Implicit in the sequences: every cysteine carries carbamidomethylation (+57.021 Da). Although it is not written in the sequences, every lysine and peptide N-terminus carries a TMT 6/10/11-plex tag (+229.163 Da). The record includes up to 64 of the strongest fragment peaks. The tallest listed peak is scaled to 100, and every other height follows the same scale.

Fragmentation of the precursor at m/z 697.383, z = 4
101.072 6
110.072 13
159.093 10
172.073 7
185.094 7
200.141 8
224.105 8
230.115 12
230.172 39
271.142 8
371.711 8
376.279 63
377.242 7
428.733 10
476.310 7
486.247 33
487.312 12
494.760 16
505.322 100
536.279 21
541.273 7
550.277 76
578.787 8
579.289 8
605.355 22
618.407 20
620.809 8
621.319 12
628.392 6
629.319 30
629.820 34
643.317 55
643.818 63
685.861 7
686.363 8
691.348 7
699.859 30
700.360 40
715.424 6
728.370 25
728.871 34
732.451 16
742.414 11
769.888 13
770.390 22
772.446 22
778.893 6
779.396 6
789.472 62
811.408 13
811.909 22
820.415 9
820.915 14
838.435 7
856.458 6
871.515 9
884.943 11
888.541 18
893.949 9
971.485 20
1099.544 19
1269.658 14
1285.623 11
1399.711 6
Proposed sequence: FVEHNDQWLGTTQIVGNIEK (99%)
Modified residues: only the fixed ones; Calculated mass: 2785.4805 Da; Matched intensity: 80%; Bond coverage: 17 of 19; Protein match: Reductive dehalogenase (Dhaf_0711, B8FVY9); Taxon: Desulfitobacterium hafniense; Measured neutral mass: 2785.503 Da; Order not fixed by the main ion series: T12-I14
Assignments: [(101.072, "Q immonium"), (110.072, "H immonium"), (159.093, "W immonium"), (172.073, "internal GN"), (230.115, "internal TQ"), (230.172, "intact tag"), (271.142, "internal VGN"), (371.711, "b4^2+"), (376.279, "y1"), (377.242, "b1"), (428.733, "b5^2+"), (476.310, "b2"), (486.247, "b6^2+"), (487.312, "y2-H2O"), (505.322, "y2"), (541.273, "b7-H2O^2+"), (550.277, "b7^2+"), (605.355, "b3"), (618.407, "y3"), (643.317, "b8^2+"), (643.818, "b8^2+ iso1"), (691.348, "b9-NH3^2+"), (699.859, "b9^2+"), (700.360, "b9^2+ iso1"), (715.424, "y4-NH3"), (728.370, "b10^2+"), (728.871, "b10^2+ iso1"), (732.451, "y4"), (742.414, "b4"), (769.888, "b11-H2O^2+"), (770.390, "b11-H2O^2+ iso1"), (772.446, "y5-NH3"), (778.893, "b11^2+"), (779.396, "b11^2+ iso1"), (789.472, "y5"), (820.415, "b12-H2O^2+"), (820.915, "b12-H2O^2+ iso1"), (856.458, "b5"), (871.515, "y6-NH3"), (884.943, "b13-NH3^2+"), (888.541, "y6"), (971.485, "b6"), (1099.544, "b7"), (1285.623, "b8")]

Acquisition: Material from Desulfitobacterium hafniense DCB-2 was analysed. Conditions of this sample: strain: DCB-2; material: cells; extract: OFF-Gel peptide fraction; fraction: 02. Protein digestion was performed with trypsin. Spectra from Orbitrap Fusion Lumos, fragmentation method HCD.